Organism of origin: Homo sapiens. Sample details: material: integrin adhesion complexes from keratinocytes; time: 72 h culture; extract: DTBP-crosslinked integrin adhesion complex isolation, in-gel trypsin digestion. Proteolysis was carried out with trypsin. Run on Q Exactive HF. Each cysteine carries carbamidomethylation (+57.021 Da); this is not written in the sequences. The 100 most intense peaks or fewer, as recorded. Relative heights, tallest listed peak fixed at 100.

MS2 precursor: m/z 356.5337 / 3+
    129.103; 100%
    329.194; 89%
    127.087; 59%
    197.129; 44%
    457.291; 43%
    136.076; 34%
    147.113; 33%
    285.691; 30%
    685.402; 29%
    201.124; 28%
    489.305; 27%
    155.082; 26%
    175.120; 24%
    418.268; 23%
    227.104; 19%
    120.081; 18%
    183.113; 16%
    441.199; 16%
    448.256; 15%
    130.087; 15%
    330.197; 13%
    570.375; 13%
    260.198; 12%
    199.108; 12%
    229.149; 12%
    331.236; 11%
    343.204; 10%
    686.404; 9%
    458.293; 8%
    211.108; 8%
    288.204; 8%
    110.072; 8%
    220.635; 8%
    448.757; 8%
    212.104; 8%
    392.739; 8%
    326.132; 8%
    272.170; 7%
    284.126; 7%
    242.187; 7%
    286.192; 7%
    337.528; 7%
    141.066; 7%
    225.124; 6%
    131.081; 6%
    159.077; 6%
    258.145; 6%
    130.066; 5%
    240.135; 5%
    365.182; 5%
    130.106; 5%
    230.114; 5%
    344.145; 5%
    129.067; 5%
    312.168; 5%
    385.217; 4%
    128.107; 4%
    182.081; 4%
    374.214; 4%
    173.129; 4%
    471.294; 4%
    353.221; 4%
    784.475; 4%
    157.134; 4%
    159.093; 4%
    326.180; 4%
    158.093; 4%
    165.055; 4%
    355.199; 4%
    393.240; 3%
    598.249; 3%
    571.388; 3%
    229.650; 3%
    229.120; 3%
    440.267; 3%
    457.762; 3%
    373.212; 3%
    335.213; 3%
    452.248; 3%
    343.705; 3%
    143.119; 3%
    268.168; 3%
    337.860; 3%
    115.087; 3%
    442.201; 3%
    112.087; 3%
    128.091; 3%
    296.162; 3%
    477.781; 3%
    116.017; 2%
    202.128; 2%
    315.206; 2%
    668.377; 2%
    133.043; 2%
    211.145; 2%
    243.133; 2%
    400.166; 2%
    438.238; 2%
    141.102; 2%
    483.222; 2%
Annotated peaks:
112.09,R-NH3 immonium
127.09,a2
128.09,a2 isotope
155.08,b2
158.09,y1-NH3
175.12,y1
220.64,y4-NH3++
229.15,y4++
229.65,y4++ isotope
272.17,y2
284.13,b3
285.69,y5++
286.19,y5++ isotope
312.17,y3-NH3
329.19,y3
330.20,y3 isotope
337.53,y9+++
337.86,y9+++ isotope
343.20,y6++
343.71,y6++ isotope
344.15,EVD internal
365.18,b4-H2O
392.74,y7++
393.24,y7++ isotope
438.24,b9-H2O++
440.27,y4-NH3
441.20,PEVD internal
442.20,PEVD internal isotope
448.26,y8-H2O++
448.76,y8-H2O++ isotope
457.29,y4
458.29,y4 isotope
570.38,y5
668.38,y6-NH3
685.40,y6
686.40,y6 isotope
784.48,y7
Proposed peptides:
#1 GPEVDLKGPR: 0.99
PTMs: none | Chemical formula: C46H78N14O15 | Calculated monoisotopic mass: 1066.5771 Da | Precursor mass error: +2.0 ppm | Bonds covered: 9 of 9 | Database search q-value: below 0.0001 | Source protein: Neuroblast differentiation-associated protein AHNAK (AHNAK, Q09666) | Residues whose order the peaks leave open: none